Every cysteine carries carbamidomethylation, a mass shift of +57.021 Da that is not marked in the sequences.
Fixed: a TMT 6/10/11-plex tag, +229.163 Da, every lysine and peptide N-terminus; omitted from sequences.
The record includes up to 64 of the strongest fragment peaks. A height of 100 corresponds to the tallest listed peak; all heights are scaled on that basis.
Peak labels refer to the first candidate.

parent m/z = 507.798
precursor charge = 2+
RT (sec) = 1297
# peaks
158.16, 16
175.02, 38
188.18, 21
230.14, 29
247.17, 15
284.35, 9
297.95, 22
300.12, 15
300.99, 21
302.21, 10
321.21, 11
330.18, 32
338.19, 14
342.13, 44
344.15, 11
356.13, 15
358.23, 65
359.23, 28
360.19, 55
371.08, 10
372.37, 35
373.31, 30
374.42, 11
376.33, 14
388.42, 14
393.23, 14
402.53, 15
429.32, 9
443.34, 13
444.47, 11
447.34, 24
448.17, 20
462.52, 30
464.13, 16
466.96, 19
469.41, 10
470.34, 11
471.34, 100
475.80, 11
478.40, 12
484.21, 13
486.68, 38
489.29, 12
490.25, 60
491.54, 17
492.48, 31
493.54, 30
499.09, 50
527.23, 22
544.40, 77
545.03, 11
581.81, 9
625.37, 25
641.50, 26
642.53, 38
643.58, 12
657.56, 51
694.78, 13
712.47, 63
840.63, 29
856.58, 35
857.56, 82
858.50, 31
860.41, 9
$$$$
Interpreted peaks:
175.02 → y(1) +R
447.34 → y(4) +GSQ
544.40 → y(5) +P
657.56 → y(6) +L
358.23 → b(1) +Q
471.34 → b(2) +L
625.37 → b(4) +PG
712.47 → b(5) +S
840.63 → b(6) +Q
158.16 → y(1)-NH3
330.18 → a(1)
443.34 → a(2)
499.09 → prec-H2O++
Proposed peptide: QLPGSQR - 99%
Modifications: only the fixed ones | Chemical formula: C40[13C]4H76N13[15N]O13 | Theoretical neutral mass: 1013.5821 Da | Explained intensity: 35% | Bonds covered: 6 of 6 | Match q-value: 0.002 | Protein match: Solute carrier organic anion transporter family member 4A1 (Slco4a1, Q8K078) | Species: Mus musculus | Order not shown by the fragments: none

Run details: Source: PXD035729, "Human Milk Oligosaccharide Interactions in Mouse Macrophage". The sample was taken from Mus musculus. Protease for the digest: trypsin. Method used for fragmentation: CID. MS2 resolution: low (0.5 m/z tolerance).